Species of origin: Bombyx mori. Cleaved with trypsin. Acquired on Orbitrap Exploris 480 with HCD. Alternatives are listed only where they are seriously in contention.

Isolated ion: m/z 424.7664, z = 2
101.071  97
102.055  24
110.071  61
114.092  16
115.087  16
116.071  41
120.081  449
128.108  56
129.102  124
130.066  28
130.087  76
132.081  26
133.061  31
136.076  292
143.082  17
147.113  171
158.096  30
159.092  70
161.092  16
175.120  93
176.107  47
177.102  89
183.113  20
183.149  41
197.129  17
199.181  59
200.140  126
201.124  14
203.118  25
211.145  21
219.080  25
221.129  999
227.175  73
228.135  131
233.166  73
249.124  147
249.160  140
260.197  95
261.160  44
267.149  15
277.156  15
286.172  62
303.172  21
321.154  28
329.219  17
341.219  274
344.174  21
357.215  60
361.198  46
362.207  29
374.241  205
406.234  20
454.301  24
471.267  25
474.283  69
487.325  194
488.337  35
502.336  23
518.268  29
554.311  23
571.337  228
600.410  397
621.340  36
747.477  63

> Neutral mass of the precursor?
The neutral mass is 847.518 Da, from (m/z − 1.00728) × 2.

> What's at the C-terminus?
K, lysine.

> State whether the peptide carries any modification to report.
No, none.

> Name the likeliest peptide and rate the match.
TFLINIK (very strong)

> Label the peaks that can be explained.
F immonium	120.081
y1-H2O	129.102
y1-NH3	130.087
y1	147.113
internal-LI-CO	199.181
internal-IN-CO	200.140
a2	221.129
internal-LI	227.175
internal-IN	228.135
internal-FL-CO	233.166
b2	249.124
y2	260.197
internal-FL	261.160
internal-LIN	341.219
y3-NH3	357.215
b3	362.207
y3	374.241
internal-LINI	454.301
y4	487.325
y5	600.410
y6	747.477